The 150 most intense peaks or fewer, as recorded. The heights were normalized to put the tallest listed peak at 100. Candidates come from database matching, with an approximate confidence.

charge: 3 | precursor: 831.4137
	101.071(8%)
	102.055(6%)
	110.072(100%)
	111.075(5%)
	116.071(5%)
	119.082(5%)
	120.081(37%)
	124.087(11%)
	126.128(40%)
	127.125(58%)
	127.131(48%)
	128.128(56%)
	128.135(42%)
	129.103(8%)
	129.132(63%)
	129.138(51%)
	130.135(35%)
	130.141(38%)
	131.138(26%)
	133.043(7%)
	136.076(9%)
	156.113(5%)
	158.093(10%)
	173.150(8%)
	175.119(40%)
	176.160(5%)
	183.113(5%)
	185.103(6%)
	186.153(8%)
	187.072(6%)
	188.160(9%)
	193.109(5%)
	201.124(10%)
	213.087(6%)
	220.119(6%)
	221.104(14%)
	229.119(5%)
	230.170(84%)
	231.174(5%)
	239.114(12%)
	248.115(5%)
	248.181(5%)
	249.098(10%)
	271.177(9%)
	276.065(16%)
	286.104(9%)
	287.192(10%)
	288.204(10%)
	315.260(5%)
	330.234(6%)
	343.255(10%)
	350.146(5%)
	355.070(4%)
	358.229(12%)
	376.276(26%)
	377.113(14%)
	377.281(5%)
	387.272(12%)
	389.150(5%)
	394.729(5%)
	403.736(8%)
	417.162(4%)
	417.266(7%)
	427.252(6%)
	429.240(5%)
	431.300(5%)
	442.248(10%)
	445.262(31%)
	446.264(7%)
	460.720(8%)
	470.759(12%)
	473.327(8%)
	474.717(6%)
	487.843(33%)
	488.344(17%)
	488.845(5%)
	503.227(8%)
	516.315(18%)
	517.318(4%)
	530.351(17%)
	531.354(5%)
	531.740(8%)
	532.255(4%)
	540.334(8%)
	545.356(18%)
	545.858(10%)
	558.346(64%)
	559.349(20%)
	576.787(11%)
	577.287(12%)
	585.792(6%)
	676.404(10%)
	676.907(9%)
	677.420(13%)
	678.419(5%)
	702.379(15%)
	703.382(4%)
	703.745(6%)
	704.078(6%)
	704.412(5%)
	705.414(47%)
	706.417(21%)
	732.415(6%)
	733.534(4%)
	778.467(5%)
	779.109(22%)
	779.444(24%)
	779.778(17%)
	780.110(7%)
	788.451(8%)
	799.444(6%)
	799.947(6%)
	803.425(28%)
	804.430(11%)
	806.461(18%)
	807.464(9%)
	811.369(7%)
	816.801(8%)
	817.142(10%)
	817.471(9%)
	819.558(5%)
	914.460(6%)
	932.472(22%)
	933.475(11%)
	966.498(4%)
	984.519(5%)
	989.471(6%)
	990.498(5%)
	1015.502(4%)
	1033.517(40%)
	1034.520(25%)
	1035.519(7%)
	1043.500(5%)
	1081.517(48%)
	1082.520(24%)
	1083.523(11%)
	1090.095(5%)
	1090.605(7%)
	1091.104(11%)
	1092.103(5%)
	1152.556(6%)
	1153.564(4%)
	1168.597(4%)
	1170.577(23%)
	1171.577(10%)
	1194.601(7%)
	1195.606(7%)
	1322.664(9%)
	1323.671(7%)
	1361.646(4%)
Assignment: (+229.16)-GASLFTC(+57.02)DLQHTETGEEVLR [99%]
Modified residues: a TMT 6/10/11-plex tag on the N-terminus and carbamidomethylation on C7
Theoretical neutral mass: 2491.2216 Da
Precursor mass error: -0.9 ppm
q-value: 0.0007
Assignments: {"101.07": "Q immonium", "102.06": "E immonium", "110.07": "H immonium", "111.08": "H immonium+i", "120.08": "F immonium", "126.13": "reporter ion", "127.13": "reporter ion", "127.13": "reporter ion", "128.13": "reporter ion", "128.14": "reporter ion", "129.13": "reporter ion", "129.14": "reporter ion", "130.14": "reporter ion", "130.14": "reporter ion", "131.14": "reporter ion", "133.04": "C(cam) immonium", "158.09": "y1-17", "175.12": "y1", "183.11": "internal SL-18", "187.07": "internal GE", "201.12": "internal SL", "221.10": "internal HT-18", "229.12": "internal DL", "230.17": "tag ion", "231.17": "tag ion+i", "239.11": "internal HT", "271.18": "y2-17", "276.07": "internal C(+57.02)D", "287.19": "b1", "288.20": "y2", "330.23": "a2", "358.23": "b2", "377.11": "internal TC(+57.02)D", "387.27": "y3", "389.15": "internal C(+57.02)DL", "417.16": "internal ETGE", "417.27": "a3", "427.25": "b3-18", "445.26": "b3", "446.26": "b3+i", "516.32": "y4", "517.32": "y4+i", "530.35": "a4", "531.35": "a4+i", "540.33": "b4-18", "558.35": "b4", "559.35": "b4+i", "576.79": "y10-18^2", "577.29": "y10-18^2+i", "585.79": "y10^2", "677.42": "a5", "678.42": "a5+i", "702.38": "y6", "703.38": "y6+i", "705.41": "b5", "706.42": "b5+i", "778.47": "a6", "788.45": "b6-18", "803.43": "y7", "804.43": "y7+i", "806.46": "b6", "807.46": "b6+i", "914.46": "y8-18", "932.47": "y8", "933.48": "y8+i", "966.50": "b7", "1015.50": "y9-18", "1033.52": "y9", "1034.52": "y9+i", "1035.52": "y9+2i", "1081.52": "b8", "1082.52": "b8+i", "1083.52": "b8+2i", "1152.56": "y10-18", "1153.56": "y10-18+i", "1170.58": "y10", "1171.58": "y10+i", "1194.60": "b9", "1195.61": "b9+i", "1322.66": "b10", "1323.67": "b10+i"}

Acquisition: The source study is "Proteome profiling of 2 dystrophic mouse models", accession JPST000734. Origin (species): Mus musculus. Sample details: strain: C57BL/6 background; material: tibialis anterior muscle; health: mixed: healthy and Duchenne muscular dystrophy models; multiplexed genotypes: wild type, mdx, mdx52 (3 mice each); fraction: IEF fraction 39. Proteins were proteolysed with trypsin. Instrument used: Q Exactive. Fragmentation used: HCD.